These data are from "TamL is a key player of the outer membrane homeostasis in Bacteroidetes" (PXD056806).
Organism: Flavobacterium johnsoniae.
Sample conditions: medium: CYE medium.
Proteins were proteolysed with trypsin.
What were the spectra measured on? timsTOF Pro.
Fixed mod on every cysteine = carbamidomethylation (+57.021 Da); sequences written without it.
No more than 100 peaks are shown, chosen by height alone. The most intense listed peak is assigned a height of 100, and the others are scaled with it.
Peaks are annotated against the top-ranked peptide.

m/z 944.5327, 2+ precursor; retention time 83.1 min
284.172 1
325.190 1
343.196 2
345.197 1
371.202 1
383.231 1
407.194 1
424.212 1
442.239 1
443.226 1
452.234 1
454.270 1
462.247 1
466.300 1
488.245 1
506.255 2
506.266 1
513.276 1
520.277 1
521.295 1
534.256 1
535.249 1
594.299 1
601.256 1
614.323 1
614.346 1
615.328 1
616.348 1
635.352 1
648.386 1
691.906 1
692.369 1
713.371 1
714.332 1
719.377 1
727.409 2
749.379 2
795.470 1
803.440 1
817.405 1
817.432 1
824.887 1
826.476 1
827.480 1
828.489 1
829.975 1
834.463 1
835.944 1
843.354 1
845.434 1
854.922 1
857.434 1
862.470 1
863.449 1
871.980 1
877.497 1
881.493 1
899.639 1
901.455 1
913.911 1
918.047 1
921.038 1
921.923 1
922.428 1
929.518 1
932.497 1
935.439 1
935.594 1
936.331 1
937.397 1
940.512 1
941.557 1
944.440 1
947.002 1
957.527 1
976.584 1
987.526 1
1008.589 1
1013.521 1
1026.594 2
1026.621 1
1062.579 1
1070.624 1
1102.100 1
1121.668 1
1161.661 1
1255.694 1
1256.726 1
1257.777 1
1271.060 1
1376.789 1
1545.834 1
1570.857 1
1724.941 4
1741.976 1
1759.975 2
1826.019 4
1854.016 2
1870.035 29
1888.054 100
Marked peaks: y2 284.172, y3 371.202, y4 442.239, y5 513.276, y6 614.323, y7 727.409, y8 826.476, y10 1026.594, y13++ 691.906, y14 1545.834, y15++ 829.975, y16 1759.975, b3 343.196, b4 506.255, b6 749.379, b7 862.470, b9 1062.579, b10 1161.661, b16 1741.976, y10-H2O 1008.589, y11-H2O 1121.668, y16-NH3++ 871.980, b3-H2O 325.190, b4-H2O 488.245, b5-H2O 616.348, b7-NH3 845.434, b8-H2O 957.527, b11-H2O 1256.726, b16-NH3 1724.941, a7 834.463, precursor 1888.054, y6 iso1 615.328, y8 iso1 827.480, y8 iso2 828.489
Leading candidate: QTIYKDLLSVLTAASHK, high, 90%
Mods: none
Elemental formula: C85H142N22O26
Calculated monoisotopic mass: 1887.0466 Da
Matched intensity: 66%
Bond coverage: 14 of 16
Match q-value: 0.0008
Source protein: RagB/SusD domain protein (Fjoh_0404, A5FMX2)
Position in protein: 172-188
Specificity: one end was not made by the enzyme